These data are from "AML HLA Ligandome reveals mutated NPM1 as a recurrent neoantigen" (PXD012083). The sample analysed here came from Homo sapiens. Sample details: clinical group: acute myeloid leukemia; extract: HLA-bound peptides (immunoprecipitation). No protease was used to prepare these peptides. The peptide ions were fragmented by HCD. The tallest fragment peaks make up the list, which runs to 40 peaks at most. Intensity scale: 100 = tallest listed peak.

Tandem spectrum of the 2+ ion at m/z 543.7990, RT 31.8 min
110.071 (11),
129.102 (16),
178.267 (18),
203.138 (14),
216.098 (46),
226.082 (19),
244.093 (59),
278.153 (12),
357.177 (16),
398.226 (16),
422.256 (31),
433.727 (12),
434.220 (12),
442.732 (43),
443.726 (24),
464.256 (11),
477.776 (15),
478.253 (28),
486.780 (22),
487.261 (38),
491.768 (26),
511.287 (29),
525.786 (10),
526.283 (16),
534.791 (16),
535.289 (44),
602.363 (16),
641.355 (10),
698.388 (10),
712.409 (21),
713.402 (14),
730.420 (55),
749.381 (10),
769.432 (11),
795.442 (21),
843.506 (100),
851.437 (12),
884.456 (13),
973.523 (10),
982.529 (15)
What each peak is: 203.14 (y2 +AL) | 602.36 (y5 +RKD) | 730.42 (y6 +Q) | 843.51 (y7 +L) | 422.26 (y7^2+) | 486.78 (y8^2+ +E) | 244.09 (b2 +NE) | 357.18 (b3 +L) | 769.43 (b6 +QRK) | 884.46 (b7 +D) | 442.73 (b7^2+) | 478.25 (b8^2+ +A) | 712.41 (y6-H2O) | 477.78 (y8-H2O^2+) | 226.08 (b2-H2O) | 433.73 (b7-H2O^2+) | 434.22 (b7-NH3^2+) | 216.10 (a2) | 534.79 (precursor-H2O^2+) | 535.29 (precursor-NH3^2+)
Call: NELQRKDAL
Certainty: more likely than not
Not ruled out: ENIQRKDAL - less likely
Observed mass: 1085.583 Da